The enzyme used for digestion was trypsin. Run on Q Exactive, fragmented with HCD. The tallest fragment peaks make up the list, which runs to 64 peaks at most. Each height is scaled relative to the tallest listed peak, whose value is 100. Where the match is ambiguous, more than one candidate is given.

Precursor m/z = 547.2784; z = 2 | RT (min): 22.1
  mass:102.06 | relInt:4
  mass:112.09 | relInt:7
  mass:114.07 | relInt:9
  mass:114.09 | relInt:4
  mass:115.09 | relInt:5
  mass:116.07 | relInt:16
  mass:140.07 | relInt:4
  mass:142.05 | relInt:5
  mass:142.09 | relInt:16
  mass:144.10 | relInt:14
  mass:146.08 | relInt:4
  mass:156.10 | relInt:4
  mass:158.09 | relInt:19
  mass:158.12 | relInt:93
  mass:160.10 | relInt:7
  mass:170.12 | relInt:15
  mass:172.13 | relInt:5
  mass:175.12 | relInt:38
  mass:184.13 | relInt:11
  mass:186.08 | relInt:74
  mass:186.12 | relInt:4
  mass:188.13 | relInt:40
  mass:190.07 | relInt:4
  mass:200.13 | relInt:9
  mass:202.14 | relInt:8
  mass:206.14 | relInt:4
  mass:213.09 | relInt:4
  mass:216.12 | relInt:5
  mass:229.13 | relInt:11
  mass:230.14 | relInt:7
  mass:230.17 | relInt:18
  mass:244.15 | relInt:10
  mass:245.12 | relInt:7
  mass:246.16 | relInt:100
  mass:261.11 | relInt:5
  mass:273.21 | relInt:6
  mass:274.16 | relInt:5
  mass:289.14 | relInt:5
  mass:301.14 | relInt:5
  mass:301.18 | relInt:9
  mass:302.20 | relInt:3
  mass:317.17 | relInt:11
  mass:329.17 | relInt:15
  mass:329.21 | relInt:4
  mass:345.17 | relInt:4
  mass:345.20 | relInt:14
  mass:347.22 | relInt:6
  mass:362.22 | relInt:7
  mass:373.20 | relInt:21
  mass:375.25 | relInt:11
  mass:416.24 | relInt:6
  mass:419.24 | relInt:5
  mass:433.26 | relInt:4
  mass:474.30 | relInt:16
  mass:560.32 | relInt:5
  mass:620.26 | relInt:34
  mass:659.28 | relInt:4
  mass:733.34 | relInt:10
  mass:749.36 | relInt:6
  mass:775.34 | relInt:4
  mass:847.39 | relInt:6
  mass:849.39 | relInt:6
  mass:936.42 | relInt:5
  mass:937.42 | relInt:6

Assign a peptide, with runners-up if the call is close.
[+229.1629]-DC[+57.0215]DIVSR, probability 0.95

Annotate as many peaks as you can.
m/z 175.12: y1
m/z 474.30: y4
m/z 749.36: y6
m/z 345.20: b1
m/z 620.26: b3
m/z 733.34: b4
m/z 158.09: y1-NH3
m/z 245.12: y2-NH3
m/z 112.09: imm R-NH3
m/z 230.17: intact tag

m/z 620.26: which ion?
Ion: b3. m/z: 620.26. Corresponds to the first 3 residues (DCD), charge 1+.

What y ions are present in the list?
y1, y4 and y6.

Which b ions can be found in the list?
b1, b3 and b4.